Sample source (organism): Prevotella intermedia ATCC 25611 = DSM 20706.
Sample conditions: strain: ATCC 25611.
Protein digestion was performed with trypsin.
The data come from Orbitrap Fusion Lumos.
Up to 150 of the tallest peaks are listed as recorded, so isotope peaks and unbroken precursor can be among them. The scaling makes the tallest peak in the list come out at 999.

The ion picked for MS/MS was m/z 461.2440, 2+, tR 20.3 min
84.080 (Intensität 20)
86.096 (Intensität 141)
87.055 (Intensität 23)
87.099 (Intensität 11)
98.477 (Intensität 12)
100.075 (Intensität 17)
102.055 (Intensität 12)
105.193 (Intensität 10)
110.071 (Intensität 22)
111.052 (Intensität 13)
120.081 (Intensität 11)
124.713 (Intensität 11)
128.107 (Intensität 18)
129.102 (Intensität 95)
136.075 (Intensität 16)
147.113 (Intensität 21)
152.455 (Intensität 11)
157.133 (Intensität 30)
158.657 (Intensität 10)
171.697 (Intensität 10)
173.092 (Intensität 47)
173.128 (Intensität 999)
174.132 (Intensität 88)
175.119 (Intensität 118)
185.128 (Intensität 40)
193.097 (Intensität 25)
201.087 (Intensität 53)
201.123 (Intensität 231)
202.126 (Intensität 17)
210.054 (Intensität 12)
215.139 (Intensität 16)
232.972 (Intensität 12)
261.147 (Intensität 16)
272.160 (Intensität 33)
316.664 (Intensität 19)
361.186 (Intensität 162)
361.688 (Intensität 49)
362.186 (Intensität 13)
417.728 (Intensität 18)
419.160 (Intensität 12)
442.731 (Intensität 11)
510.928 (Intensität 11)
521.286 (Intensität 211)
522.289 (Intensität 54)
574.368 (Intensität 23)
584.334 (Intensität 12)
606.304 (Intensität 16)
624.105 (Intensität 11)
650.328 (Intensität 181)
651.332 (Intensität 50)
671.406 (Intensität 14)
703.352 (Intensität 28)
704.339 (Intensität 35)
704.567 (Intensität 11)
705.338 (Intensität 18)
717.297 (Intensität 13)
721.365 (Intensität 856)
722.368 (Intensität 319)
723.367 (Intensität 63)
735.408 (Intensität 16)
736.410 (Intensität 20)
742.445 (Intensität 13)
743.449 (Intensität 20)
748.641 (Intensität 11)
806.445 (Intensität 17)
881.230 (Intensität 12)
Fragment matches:
175.119	y1
521.286	y4
261.147	y4²⁺
650.328	y5
721.365	y6
361.186	y6²⁺
417.728	y7²⁺
201.123	b2
272.160	b3
316.664	y5-H2O²⁺
703.352	y6-H2O
704.339	y6-NH3
173.128	a2
157.133	internal IA-CO
173.092	internal AE-CO
185.128	internal IA
201.087	internal AE
419.160	internal AESM
84.080	K-NH3 immonium
86.096	L/I immonium
102.055	E immonium
87.099	L/I immonium M+1
174.132	a2 M+1
202.126	b2 M+1
361.688	y6²⁺ M+1
362.186	y6²⁺ M+2
522.289	y4 M+1
651.332	y5 M+1
705.338	y6-NH3 M+1
722.368	y6 M+1
723.367	y6 M+2
Proposed sequence: SIAESMKR (98%)
PTMs: none; Error: -1.6 ppm; Bond coverage: 5 of 7; Protein: Lon protease (lon, A0A2M8TTH5); Protein's organism: Prevotella intermedia; Observed mass: 920.473 Da; Order not fixed by the main ion series: S5-K7